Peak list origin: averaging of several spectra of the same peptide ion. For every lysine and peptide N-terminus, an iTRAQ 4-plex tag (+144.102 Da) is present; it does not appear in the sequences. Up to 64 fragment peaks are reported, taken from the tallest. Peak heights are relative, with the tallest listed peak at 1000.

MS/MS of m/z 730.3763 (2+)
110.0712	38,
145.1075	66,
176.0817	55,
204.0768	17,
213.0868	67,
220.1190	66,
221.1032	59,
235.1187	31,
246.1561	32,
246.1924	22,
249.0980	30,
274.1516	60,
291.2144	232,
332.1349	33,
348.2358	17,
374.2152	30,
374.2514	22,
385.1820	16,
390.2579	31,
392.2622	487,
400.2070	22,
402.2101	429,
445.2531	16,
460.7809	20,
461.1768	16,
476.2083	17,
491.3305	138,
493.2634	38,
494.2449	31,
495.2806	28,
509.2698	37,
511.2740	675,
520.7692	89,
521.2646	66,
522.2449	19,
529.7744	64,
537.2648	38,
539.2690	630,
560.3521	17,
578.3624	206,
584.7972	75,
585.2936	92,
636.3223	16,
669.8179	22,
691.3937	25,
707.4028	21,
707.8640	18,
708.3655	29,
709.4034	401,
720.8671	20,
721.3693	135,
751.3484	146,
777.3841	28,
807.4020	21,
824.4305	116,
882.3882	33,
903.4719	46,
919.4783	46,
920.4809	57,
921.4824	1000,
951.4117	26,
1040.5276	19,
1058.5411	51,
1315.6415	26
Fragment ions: 110.0712 -> immonium H; 145.1075 -> intact tag; 213.0868 -> internal PD; 235.1187 -> internal HP; 246.1561 -> a1; 274.1516 -> b1; 291.2144 -> y1; 374.2152 -> a2; 374.2514 -> y2-H2O; 385.1820 -> b2-NH3; 392.2622 -> y2; 402.2101 -> b2; 476.2083 -> b7-H2O(2+); 491.3305 -> y3; 511.2740 -> a3; 520.7692 -> y8-H2O(2+); 521.2646 -> y8-H2O(2+) M+1; 522.2449 -> b3-NH3; 529.7744 -> y8(2+); 539.2690 -> b3; 560.3521 -> y4-H2O; 578.3624 -> y4; 584.7972 -> y9-H2O(2+); 585.2936 -> y9-H2O(2+) M+1; 636.3223 -> b4; 691.3937 -> y5-H2O; 709.4034 -> y5; 721.3693 -> p-H2O(2+); 751.3484 -> b5; 807.4020 -> y6-NH3; 824.4305 -> y6; 882.3882 -> b6; 903.4719 -> y7-H2O; 921.4824 -> y7; 951.4117 -> b7-H2O; 1040.5276 -> y8-H2O; 1058.5411 -> y8
Hits:
- EQHPDMSVTK - 99%
Mods: only the fixed ones; Theoretical neutral mass: 1458.7380 Da; Order taken from the database: none

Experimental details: Biological source: Plasmodium falciparum. Fragmentation by HCD.